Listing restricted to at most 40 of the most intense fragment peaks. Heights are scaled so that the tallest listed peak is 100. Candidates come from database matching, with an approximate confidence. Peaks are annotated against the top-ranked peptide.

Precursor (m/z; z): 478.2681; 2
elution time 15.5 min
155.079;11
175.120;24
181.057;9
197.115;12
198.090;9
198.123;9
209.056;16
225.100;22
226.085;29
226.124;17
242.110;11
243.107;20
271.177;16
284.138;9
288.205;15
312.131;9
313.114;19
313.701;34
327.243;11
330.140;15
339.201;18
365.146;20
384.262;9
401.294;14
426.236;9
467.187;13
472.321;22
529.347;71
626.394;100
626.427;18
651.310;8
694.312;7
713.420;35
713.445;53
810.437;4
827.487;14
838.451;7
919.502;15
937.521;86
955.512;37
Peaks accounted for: 175.12 is y1 | 288.21 is y2 | 401.29 is y3 | 472.32 is y4 | 529.35 is y5 | 626.39 is y6 | 313.70 is y6²⁺ | 713.42 is y7 | 827.49 is y8 | 243.11 is b2 | 330.14 is b3 | 271.18 is y2-NH3 | 384.26 is y3-NH3 | 810.44 is y8-NH3 | 225.10 is b2-H2O | 226.09 is b2-NH3 | 312.13 is b3-H2O | 313.11 is b3-NH3 | 467.19 is b5-NH3 | 651.31 is b7-NH3 | 155.08 is internal PG | 339.20 is internal PGAL
Hits:
1. QNSPGALLR (confident, 99%)
Chemical formula: C40H70N14O13
Theoretical neutral mass: 954.5247 Da
Precursor mass error: -3.2 ppm
Backbone bonds with an ion: 8 of 8
Measured neutral mass: 954.522 Da

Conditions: The sample: organism: Mycobacterium bovis BCG; medium: Sauton medium; extract: SDS-PAGE gel band, in-gel trypsin digest. Protease: trypsin. Data acquired on TripleTOF 5600.